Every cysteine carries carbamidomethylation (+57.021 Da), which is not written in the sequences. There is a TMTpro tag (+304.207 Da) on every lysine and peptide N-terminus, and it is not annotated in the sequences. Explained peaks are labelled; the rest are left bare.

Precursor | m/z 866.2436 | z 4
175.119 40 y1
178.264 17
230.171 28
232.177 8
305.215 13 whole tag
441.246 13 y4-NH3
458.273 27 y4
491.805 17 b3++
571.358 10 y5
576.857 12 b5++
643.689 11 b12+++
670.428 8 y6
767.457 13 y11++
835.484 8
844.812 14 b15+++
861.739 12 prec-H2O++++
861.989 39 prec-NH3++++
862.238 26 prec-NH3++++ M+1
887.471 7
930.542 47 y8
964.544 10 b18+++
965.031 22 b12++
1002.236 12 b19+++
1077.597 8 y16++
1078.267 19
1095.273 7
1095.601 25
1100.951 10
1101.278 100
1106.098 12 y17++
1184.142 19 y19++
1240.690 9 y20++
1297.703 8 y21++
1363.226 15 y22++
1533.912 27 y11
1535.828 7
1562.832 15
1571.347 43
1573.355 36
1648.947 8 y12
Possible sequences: {"KMNLGVGAYRDDNGKPYVLPSVR": 0.99}
Modified residues: only the fixed ones | Molecular formula: C136[13C]21H256N36[15N]6O42S | Theoretical neutral mass: 3460.9435 Da | Error: +0.5 ppm | Backbone bonds with an ion: 14 of 22 | Protein: Aspartate aminotransferase, mitochondrial (Got2, P05202) | Residues: 59-81 | Taxon: Mus musculus | Neutral mass: 3460.945 Da

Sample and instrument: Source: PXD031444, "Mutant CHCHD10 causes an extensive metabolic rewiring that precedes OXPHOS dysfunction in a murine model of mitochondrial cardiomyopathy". The sample comes from Mus musculus. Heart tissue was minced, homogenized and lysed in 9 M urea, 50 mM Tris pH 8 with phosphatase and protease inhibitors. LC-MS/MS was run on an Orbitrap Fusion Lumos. Recorded for this sample: material: heart. The protease here was trypsin. MS2 spectra: HCD, acquired on Orbitrap Fusion Lumos.